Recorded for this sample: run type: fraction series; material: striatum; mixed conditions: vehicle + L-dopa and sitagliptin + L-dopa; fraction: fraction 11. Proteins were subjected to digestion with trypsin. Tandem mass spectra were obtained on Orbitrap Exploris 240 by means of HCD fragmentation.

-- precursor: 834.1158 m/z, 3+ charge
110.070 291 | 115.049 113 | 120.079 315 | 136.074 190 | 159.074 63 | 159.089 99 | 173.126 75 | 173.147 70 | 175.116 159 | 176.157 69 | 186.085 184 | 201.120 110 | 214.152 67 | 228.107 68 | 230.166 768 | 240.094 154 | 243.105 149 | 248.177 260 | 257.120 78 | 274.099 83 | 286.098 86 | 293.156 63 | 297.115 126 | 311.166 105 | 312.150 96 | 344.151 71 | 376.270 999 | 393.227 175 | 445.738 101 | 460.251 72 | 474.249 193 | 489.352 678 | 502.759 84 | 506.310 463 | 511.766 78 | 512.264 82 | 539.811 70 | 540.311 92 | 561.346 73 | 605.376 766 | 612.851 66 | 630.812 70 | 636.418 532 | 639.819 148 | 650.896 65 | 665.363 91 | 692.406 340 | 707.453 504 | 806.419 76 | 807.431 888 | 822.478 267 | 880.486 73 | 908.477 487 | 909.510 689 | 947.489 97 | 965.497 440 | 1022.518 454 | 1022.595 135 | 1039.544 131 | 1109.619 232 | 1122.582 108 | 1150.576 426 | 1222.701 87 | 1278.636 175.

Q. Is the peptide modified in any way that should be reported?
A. Yes, this peptide has a TMT 6/10/11-plex tag on the N-terminus and a TMT 6/10/11-plex tag on K19.

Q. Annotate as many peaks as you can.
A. 376.270 -> y1, 489.352 -> y2, 636.418 -> y3, 707.453 -> y4, 822.478 -> y5, 909.510 -> y6, 1022.595 -> y7, 1109.619 -> y8, 1222.701 -> y9, 393.227 -> b1, 506.310 -> b2, 605.376 -> b3, 692.406 -> b4, 807.431 -> b5, 908.477 -> b6, 965.497 -> b7, 1022.518 -> b8, 1150.576 -> b9, 1278.636 -> b10, 947.489 -> b7-H2O, 880.486 -> a6, 1122.582 -> a9, 115.049 -> internal GG, 159.074 -> internal TG, 173.126 -> internal LS-CO, 186.085 -> internal GQ, 201.120 -> internal LS, 243.105 -> internal GGQ, 257.120 -> internal QQ, 274.099 -> internal DTG, 344.151 -> internal TGGQ, 120.079 -> imm(F), 136.074 -> imm(Y), 230.166 -> tag ion

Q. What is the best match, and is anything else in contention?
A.
1. [TMT6plex]-YLVSDTGGQQLSISDAFIK[TMT6plex]: 0.99

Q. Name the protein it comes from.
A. 1-phosphatidylinositol 3-phosphate 5-kinase (Pikfyve, Q9Z1T6), residues 547 to 565.

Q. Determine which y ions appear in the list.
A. y1, y2, y3, y4, y5, y6, y7, y8 and y9.

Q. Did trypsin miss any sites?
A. Missed cleavages: none.